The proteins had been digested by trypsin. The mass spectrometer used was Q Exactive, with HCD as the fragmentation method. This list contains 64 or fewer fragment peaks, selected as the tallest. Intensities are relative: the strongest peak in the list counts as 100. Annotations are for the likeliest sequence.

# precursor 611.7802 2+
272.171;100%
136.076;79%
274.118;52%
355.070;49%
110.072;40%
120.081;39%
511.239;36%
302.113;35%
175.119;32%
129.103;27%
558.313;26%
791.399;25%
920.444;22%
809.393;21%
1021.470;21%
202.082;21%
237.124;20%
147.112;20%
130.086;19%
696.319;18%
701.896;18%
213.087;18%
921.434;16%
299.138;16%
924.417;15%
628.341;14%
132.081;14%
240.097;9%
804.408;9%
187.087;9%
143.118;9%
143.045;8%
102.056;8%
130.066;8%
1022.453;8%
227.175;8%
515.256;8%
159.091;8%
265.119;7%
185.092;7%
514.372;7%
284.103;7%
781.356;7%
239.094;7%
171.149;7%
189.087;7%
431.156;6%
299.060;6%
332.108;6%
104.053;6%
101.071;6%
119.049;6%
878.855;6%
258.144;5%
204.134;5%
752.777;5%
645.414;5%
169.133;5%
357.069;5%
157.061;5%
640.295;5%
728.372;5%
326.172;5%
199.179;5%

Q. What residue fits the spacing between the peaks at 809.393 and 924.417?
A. The peaks are 115.024 apart, matching aspartate (D) with residue mass 115.027.

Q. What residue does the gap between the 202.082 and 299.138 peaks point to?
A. A difference of 97.056 is observed; it matches proline (P), residue mass 97.053.

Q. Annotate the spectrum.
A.
y(1) +R	175.119
y(5)	696.319
y(6) +I	809.393
y(7) +D	924.417
y(8) +P	1021.470
y(8) 2+	511.239
b(2) +SN	202.082
b(3) +P	299.138
y(6)-H2O	791.399
int. PDI	326.172
Imm-Q	101.071
Imm-M	104.053
Imm-F	120.081

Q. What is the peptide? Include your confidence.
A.
1. SNPDIQDFMR [98%]

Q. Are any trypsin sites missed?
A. The peptide contains none.